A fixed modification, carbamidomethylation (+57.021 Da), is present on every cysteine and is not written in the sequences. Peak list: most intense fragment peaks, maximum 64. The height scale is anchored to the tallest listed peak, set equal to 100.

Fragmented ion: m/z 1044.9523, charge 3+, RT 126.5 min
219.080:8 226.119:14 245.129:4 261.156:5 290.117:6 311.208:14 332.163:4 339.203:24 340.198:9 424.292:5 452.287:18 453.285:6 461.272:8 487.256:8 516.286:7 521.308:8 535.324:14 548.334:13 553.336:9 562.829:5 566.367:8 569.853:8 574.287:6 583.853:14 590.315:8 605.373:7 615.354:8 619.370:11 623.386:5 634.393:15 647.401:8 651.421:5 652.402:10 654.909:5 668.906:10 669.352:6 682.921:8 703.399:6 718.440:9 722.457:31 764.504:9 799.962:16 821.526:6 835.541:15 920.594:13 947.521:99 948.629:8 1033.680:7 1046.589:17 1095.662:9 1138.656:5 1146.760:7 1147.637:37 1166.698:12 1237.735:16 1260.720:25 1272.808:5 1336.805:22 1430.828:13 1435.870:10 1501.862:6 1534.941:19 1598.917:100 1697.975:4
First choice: VVPNKLLGVLLM[+15.9949]AAVPAGLITVPFIESINK
Confidence: secure
Formula: C147H250N34O38S
Bond coverage: 20 of 29
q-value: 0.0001
From protein: Cytochrome b6-f complex subunit 4 (petD, P23230)
Organism: Chlamydomonas reinhardtii
Peak annotations:
219.080 internal M[+15.9949]A
226.119 internal PAG
245.129 internal PF
261.156 y2
290.117 internal M[+15.9949]AA
332.163 internal LM[+15.9949]A
339.203 internal AAVP
340.198 internal PNK
452.287 b9-NH3++
453.285 internal PNKL
461.272 y4
487.256 internal PFIE
521.308 b5-NH3
553.336 internal PAGLIT
566.367 internal PNKLL
574.287 internal PFIES
590.315 y5
623.386 internal PNKLLG
634.393 b6-NH3
647.401 b12++
651.421 b6
682.921 b13++
703.399 y6
718.440 b14++
764.504 b7
799.962 y15++
821.526 b8
920.594 b9
947.521 y8
1033.680 b10
1046.589 y9
1146.760 b11
1147.637 y10
1260.720 y11
1336.805 b26++
1430.828 y13
1435.870 b14
1501.862 y14
1534.941 b15
1598.917 y15
1697.975 y16

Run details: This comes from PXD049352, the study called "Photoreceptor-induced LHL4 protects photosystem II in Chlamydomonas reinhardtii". The sample was prepared from Chlamydomonas reinhardtii. The protein sample was treated with trypsin for digestion. Source instrument: Orbitrap Exploris 480.